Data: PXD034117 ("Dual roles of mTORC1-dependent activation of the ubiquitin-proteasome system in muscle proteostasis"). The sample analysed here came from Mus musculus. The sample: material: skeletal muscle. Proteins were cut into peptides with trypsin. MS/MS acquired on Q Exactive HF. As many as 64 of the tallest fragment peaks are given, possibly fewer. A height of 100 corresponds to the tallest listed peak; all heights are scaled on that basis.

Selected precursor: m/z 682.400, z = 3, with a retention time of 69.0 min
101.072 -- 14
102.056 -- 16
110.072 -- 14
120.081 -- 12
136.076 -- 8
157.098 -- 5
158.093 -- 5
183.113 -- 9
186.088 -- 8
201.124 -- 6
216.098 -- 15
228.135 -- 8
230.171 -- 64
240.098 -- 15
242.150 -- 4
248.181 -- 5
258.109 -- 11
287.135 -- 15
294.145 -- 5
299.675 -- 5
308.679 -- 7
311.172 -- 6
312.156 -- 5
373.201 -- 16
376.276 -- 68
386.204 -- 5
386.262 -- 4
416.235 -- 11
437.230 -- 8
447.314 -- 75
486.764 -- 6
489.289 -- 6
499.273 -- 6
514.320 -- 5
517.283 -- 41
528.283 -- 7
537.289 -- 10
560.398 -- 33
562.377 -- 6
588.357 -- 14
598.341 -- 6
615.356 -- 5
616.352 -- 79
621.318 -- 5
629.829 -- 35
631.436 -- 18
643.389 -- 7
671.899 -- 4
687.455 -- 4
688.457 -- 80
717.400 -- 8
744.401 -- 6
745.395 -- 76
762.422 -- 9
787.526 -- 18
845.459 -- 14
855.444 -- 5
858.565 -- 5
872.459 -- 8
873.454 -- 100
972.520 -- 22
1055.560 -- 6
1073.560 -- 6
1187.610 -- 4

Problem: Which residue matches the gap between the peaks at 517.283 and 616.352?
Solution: Subtraction gives 99.069, which matches the residue mass of valine (V) (99.068).

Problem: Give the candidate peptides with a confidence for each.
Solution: [TMT6plex]-GQ[Deamidated]TVEQVTNAVGALAK[TMT6plex]
Confidence in the match: fairly high

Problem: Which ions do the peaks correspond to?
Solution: immonium Q = 101.072; immonium E = 102.056; int. VG = 157.098; int. NA-CO = 158.093; int. TV-H2O = 183.113; int. NA = 186.088; int. TV = 201.124; int. TN = 216.098; int. QV = 228.135; intact tag = 230.171; int. EQ-H2O = 240.098; int. GAL = 242.150; int. EQ = 258.109; int. TNA = 287.135; y1 = 376.276; int. VTNA = 386.204; b2 = 416.235; y2 = 447.314; a3 = 489.289; b3-H2O = 499.273; b3 = 517.283; y3 = 560.398; a4 = 588.357; b4-H2O = 598.341; b4 = 616.352; y4 = 631.436; y5 = 688.457; a5 = 717.400; b5 = 745.395; y6 = 787.526; a6 = 845.459; b6-H2O = 855.444; y7 = 858.565; b6 = 873.454; b7 = 972.520; b8-H2O = 1055.560; b8 = 1073.560; b9 = 1187.610